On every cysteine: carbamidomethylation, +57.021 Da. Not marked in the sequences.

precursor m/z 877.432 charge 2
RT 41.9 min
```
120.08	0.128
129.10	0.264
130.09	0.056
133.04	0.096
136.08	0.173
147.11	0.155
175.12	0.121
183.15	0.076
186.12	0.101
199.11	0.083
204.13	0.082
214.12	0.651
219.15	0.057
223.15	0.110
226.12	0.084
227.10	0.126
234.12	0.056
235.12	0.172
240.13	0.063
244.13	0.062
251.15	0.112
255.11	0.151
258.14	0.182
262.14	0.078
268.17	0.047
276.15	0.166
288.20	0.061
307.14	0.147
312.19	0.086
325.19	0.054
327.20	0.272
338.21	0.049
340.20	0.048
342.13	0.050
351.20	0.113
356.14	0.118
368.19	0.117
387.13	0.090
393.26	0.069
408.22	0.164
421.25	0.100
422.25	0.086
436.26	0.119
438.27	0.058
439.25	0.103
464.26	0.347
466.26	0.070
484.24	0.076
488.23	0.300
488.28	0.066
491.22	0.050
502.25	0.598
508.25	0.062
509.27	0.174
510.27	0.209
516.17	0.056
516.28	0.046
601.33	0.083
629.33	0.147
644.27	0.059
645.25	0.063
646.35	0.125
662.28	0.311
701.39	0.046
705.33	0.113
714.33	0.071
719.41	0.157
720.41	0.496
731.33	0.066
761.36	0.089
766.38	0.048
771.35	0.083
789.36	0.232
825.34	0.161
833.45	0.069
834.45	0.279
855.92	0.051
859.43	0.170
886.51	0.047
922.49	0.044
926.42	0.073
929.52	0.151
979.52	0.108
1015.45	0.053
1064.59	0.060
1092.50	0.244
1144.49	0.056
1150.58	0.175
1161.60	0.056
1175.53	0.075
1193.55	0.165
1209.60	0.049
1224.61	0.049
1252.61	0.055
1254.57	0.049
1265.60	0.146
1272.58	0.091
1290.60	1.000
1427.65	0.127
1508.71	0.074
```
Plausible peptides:
* [+43.0058]-AVLHPTGPLYCPEEK [99%]
Calculated mass: 1752.8505 Da | Matched intensity: 54% | Protein: Mitochondrial Rho GTPase 1 (RHOT1, Q8IXI2) | Residues: 165-179 | Taxon: Homo sapiens | Residues the ladder does not order: A1-V2, G7-L9, P12-E13
Fragment matches:
mz,ion
147.11,y(1)+ +K
276.15,y(2)+ +E
502.25,y(4)+ +PE
662.28,y(5)+ +C
825.34,y(6)+ +Y
1092.50,y(9)+ +GPL
1193.55,y(10)+ +T
1290.60,y(11)+ +P
1427.65,y(12)+ +H
714.33,y(12)++
214.12,b(2)+ +[+43.0058]-AV
327.20,b(3)+ +L
464.26,b(4)+ +H
929.52,b(9)+
1252.61,b(11)+ +YC
129.10,y(1)-H2O+
130.09,y(1)-NH3+
258.14,y(2)-H2O+
484.24,y(4)-H2O+
644.27,y(5)-H2O+
645.25,y(5)-NH3+
1175.53,y(10)-H2O+
1272.58,y(11)-H2O+
705.33,y(12)-H2O++
186.12,a(2)+
436.26,a(4)+
1224.61,a(11)+
199.11,int. PT
223.15,int. LH-CO
227.10,int. PE
235.12,int. HP
251.15,int. LH
268.17,int. GPL
356.14,int. PEE
387.13,int. CPE
466.26,int. PTGPL
516.17,int. CPEE
629.33,int. PTGPLY
133.04,imm. C(cam)
136.08,imm. Y

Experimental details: The sample was obtained from Homo sapiens. Experimental condition: clinical group: histologically normal; time: fetal; material: testis; extract: basic reversed-phase peptide fractionation; method: basic reversed-phase fractionation, LTQ Orbitrap Elite; fraction: 04. The protein sample was treated with trypsin for digestion. The fragments were produced by HCD.